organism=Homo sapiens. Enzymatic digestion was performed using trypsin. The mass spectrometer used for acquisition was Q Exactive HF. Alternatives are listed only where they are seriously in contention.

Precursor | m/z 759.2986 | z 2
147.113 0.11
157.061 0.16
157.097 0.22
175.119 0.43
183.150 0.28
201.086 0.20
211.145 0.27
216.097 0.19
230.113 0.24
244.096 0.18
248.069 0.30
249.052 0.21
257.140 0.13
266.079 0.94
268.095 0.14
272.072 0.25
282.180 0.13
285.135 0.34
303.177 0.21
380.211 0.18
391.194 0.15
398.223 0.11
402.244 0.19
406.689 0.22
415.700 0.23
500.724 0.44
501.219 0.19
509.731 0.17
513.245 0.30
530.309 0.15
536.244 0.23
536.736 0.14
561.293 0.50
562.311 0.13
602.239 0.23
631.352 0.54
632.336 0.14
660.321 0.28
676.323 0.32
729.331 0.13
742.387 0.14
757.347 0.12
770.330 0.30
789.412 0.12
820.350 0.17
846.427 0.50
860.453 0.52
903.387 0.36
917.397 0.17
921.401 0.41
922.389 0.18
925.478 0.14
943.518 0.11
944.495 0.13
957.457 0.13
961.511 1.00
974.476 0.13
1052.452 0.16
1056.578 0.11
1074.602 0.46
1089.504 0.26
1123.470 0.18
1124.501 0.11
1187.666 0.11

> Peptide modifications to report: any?
Yes. The peptide carries the following: carbamidomethylation on C6 and carbamidomethylation on C11.

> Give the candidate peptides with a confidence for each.
HFIDFC(+57.02)TMAEC(+57.02)S
How sure: very high

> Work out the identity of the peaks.
248.069: y2-H2O; 257.140: a2; 266.079: y2; 285.135: b2; 380.211: b3-H2O; 398.223: b3; 513.245: b4; 660.321: b5; 820.350: b6; 903.387: b7-H2O; 921.401: b7; 1052.452: b8; 1123.470: b9

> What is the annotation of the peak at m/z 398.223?
That's b3 at m/z 398.223, in other words the first 3 residues (HFI), charge 1+.

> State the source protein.
A disintegrin and metalloproteinase with thrombospondin motifs 1 (ADAMTS1, Q9UHI8), residues 956 to 967.

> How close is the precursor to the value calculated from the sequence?
That is an error of +2.7 ppm, since the calculated m/z is 759.2965.